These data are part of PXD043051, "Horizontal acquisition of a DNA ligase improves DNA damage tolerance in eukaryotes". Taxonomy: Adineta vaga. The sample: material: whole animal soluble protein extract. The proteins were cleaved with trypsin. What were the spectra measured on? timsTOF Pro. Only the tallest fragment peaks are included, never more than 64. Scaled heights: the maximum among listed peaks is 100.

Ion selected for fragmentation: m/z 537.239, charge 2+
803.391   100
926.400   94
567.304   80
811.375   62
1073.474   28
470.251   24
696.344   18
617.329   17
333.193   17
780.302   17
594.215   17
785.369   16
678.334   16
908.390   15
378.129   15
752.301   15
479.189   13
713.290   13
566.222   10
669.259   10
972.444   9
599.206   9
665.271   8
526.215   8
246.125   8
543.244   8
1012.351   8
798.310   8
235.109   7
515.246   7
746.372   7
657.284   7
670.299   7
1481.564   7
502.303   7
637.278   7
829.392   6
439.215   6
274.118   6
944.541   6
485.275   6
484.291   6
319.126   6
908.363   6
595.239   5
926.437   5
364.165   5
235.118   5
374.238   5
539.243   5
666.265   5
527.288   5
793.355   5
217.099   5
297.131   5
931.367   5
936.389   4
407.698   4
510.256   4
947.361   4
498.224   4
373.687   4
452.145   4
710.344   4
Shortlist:
1) FDDEPHWK	firm
Chemical formula: C50H64N12O15; Intensity explained: 47%; Cleavages seen: 6 of 7; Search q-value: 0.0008; Precursor neutral mass: 1072.463 Da
Annotation: 926.400 -> y7, 567.304 -> y4, 811.375 -> y6, 1073.474 -> precursor, 470.251 -> y3, 696.344 -> y5, 333.193 -> y2, 678.334 -> y5-H2O, 908.390 -> y7-H2O, 378.129 -> b3, 479.189 -> DEPH internal, 235.109 -> a2, 364.165 -> EPH internal, 235.118 -> PH internal, 793.355 -> y6-H2O